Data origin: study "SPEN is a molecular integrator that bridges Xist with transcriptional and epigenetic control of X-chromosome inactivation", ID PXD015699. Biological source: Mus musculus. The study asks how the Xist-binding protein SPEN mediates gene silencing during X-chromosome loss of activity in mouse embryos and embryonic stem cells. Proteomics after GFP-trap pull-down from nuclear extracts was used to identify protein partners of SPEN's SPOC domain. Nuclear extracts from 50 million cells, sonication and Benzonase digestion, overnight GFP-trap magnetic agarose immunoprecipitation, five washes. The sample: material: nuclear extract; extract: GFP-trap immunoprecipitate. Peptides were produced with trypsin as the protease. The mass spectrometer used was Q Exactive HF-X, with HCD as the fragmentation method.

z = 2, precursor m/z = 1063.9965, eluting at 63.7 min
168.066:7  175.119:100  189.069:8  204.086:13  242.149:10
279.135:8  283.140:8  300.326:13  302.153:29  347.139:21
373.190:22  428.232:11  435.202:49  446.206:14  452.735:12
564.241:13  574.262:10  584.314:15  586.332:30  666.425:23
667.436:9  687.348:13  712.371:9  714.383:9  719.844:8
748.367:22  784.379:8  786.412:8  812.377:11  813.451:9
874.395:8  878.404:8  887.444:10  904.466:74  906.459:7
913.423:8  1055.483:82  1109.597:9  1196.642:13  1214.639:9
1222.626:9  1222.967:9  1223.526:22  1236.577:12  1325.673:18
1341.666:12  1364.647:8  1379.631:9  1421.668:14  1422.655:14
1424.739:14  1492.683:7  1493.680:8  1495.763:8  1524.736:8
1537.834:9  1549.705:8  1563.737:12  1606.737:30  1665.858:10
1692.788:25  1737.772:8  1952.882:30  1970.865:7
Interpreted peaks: 175.119 y1; 435.202 y3; 564.241 y4; 748.367 y6; 904.466 y7; 719.844 y13++; 812.377 y16++; 913.423 y18++; 189.069 b2; 302.153 b3; 373.190 b4; 874.395 b11; 1223.526 b14; 1379.631 b15; 1563.737 b17; 1692.788 b18; 1952.882 b20; 887.444 y7-NH3; 1236.577 y10-NH3; 1364.647 y12-NH3; 1421.668 y13-NH3; 1492.683 y14-NH3; 1549.705 y15-NH3; 1606.737 y16-NH3; 1737.772 y17-NH3; 1055.483 precursor-NH3++; 242.149 GLA internal; 1493.680 y14-NH3 isotope
Proposed peptide: MGLAMGGAGGASFDRAIEMER
Posterior probability: 0.99
Mods: none; Share of listed intensity explained: 61%; Bonds covered: 11 of 20; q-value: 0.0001; Protein match: Heterogeneous nuclear ribonucleoprotein M (Hnrnpm, Q9D0E1); Species: Mus musculus; Neutral mass: 2125.978 Da; Residues the ladder does not order: M1-G2, G6-A8, G9-A11, S12-D14, A16-I17, M19-E20